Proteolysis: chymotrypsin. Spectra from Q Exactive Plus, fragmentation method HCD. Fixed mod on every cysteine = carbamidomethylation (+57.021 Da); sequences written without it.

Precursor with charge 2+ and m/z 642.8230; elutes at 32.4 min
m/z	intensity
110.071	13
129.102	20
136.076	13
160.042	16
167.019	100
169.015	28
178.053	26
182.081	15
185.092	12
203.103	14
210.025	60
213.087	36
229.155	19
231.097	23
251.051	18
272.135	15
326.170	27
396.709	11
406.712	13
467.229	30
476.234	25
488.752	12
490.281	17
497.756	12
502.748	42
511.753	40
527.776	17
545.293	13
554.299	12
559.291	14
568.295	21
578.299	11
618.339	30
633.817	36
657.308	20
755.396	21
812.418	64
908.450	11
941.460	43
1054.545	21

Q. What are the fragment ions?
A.
812.42: y7
941.46: y8
502.75: b9-H2O 2+
511.75: b9 2+
213.09: b2-H2O
633.82: precursor-H2O 2+
467.23: b8-H2O 2+
618.34: y5
326.17: b3-H2O
476.23: b8 2+
231.10: b2
1054.55: y9
568.30: b10 2+
755.40: y6
527.78: y9 2+
490.28: y4
559.29: b10-H2O 2+
203.10: a2
110.07: imm H
406.71: y7 2+
578.30: y10 2+

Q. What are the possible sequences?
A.
1. ETLEGHQRAIM	very strong

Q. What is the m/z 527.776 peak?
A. For m/z 527.776, the assignment is y9 2+: the last 9 residues (LEGHQRAIM), charge 2+.

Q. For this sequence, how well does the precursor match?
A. The error is +1.7 ppm, given a calculated m/z of 642.8219.